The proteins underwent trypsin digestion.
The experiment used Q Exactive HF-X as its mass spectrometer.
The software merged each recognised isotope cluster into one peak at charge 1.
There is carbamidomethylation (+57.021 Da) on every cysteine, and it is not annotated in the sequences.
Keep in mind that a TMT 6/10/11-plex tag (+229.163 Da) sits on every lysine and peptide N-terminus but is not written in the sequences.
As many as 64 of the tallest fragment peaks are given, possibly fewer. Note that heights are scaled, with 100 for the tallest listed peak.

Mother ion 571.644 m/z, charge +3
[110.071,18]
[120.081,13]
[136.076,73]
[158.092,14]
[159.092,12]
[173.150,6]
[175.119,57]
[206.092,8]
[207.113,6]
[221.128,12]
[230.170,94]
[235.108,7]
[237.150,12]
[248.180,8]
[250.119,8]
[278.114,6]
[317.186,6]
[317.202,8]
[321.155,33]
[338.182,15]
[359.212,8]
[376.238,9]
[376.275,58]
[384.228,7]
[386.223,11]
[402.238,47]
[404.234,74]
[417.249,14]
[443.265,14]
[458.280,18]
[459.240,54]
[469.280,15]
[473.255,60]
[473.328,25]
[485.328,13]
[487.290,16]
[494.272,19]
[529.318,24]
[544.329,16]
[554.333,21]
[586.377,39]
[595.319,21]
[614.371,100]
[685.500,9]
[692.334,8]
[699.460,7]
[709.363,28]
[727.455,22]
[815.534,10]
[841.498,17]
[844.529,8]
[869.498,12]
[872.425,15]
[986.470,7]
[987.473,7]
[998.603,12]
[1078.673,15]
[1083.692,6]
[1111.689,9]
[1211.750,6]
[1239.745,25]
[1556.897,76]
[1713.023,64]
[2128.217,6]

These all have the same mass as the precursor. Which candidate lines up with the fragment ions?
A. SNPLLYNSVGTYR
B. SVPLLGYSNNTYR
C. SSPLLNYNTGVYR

Candidate C: SSPLLNYNTGVYR. Matched b and y ions by option: 4 for A, 3 for B and 12 for C.

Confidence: firm, 99%
Identified fragments: 175.119 y1 +R, 338.182 y2 +Y, 494.272 y4 +GV, 595.319 y5 +T, 709.363 y6 +N, 872.425 y7 +Y, 986.470 y8 +N, 317.202 b1 +S, 404.234 b2 +S, 614.371 b4 +PL, 727.455 b5 +L, 841.498 b6 +N, 158.092 y1-NH3, 321.155 y2-NH3, 692.334 y6-NH3, 386.223 b2-H2O, 376.238 a2, 586.377 a4, 699.460 a5, 136.076 Imm-Y, 230.170 cleaved tag, 987.473 y8 iso1